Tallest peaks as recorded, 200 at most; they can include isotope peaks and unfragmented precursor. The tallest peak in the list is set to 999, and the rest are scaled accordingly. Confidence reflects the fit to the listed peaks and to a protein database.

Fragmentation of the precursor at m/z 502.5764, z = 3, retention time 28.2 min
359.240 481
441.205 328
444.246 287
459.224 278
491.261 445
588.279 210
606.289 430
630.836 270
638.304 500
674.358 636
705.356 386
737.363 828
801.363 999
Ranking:
1. KDNTFVYM(ox)C(pam)GLK, low
Measured neutral mass: 1504.707 Da
Peaks accounted for: 441.21 [b4-H2O], 459.22 [b4], 491.26 [y4], 588.28 [b5-H2O], 606.29 [b5], 638.30 [y5], 705.36 [b6], 737.36 [y6-CH4SO], 801.36 [y6]

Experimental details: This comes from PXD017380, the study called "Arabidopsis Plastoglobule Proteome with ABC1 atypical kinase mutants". Taxon: Arabidopsis thaliana. Conditions of this sample: strain: Col-0; time: 2.5 weeks growth; medium: soil, 16 hour photoperiod. Enzymatic digestion was performed using trypsin. Acquisition was done on Q Exactive.